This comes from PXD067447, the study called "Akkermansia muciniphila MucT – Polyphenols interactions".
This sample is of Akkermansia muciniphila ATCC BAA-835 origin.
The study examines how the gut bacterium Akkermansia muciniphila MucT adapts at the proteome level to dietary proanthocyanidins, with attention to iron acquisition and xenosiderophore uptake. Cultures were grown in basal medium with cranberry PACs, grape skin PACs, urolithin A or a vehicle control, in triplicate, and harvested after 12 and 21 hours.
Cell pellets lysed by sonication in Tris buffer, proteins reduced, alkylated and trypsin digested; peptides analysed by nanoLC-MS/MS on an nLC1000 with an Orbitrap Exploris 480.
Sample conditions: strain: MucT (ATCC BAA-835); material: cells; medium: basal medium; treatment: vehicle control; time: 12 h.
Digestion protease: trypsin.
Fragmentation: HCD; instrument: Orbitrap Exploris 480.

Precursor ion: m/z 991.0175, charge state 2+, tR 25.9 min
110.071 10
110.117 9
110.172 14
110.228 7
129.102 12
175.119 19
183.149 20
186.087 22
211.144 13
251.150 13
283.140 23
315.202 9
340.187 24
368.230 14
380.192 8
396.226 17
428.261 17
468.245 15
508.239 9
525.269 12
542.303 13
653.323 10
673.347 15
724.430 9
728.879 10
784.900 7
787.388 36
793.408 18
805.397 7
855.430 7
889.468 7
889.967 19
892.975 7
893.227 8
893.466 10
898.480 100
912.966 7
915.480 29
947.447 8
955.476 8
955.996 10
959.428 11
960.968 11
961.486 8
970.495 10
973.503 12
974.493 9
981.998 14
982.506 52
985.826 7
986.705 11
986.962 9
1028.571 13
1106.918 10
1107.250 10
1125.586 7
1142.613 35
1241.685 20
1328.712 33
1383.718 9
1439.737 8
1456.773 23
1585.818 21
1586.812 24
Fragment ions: 175.12 is y1 | 428.26 is y4 | 542.30 is y5 | 673.35 is y6 | 787.39 is y7 | 915.48 is y8 | 1028.57 is y9 | 1142.61 is y10 | 1241.69 is y11 | 1328.71 is y12 | 1456.77 is y13 | 728.88 is y13++ | 1585.82 is y14 | 793.41 is y14++ | 898.48 is y16++ | 186.09 is b2 | 283.14 is b3 | 396.23 is b4 | 525.27 is b5 | 653.32 is b6 | 1439.74 is b13 | 1125.59 is y10-NH3 | 784.90 is y14-NH3++ | 889.47 is y16-H2O++ | 889.97 is y16-NH3++ | 508.24 is b5-NH3 | 368.23 is a4 | 982.00 is precursor-H2O++ | 982.51 is precursor-NH3++ | 183.15 is int. PI-CO | 211.14 is int. PI | 340.19 is int. PIE | 468.25 is int. PIEQ | 1586.81 is y14 isotope
Peptide call: ANPIEQSVNLKNMNGPVR (prob. 99%)
Modifications: none | Precursor error: -0.3 ppm | Share of listed intensity explained: 72% | Cleavages seen: 14 of 17 | Protein: alpha-L-fucosidase (Amuc_0392, B2UNB9) | Protein positions: 663-680 | Observed mass: 1980.020 Da